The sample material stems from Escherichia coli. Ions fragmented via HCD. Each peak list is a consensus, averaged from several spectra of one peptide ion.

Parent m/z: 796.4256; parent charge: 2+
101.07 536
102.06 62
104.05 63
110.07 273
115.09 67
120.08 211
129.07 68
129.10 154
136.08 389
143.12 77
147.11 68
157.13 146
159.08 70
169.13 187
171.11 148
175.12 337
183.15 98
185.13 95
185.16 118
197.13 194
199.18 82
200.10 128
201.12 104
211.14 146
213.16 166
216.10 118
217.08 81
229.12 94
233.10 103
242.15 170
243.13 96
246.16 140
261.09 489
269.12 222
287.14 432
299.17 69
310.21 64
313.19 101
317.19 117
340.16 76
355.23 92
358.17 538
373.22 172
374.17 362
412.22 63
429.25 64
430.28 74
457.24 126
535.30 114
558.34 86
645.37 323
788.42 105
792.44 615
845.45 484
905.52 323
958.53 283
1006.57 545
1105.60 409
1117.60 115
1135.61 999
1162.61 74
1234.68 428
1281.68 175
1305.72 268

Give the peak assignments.
y1 (175.12) | y2 (246.16) | y3 (317.19) | y4 (430.28) | y5 (558.34) | y6 (645.37) | y7 (792.44) | y8 (905.52) | y9 (1006.57) | y10 (1135.61) | y11 (1234.68) | y12 (1305.72) | b2 (159.08) | b3 (287.14) | b4 (358.17) | b5 (457.24) | y10-H2O (1117.60) | b3-H2O (269.12) | b4-H2O (340.16) | a5 (429.25) | AV-CO internal (143.12) | LA-CO internal (157.13) | AV internal (171.11) | LA internal (185.13) | QA internal (200.10) | VE-CO internal (201.12) | SQ internal (216.10) | VE internal (229.12) | QL internal (242.15) | QAV internal (299.17) | QLA internal (313.19) | imm(Q) (101.07) | imm(E) (102.06) | imm(F) (120.08)

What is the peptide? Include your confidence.
ASQAVETLFSQLAAR
Estimated confidence: high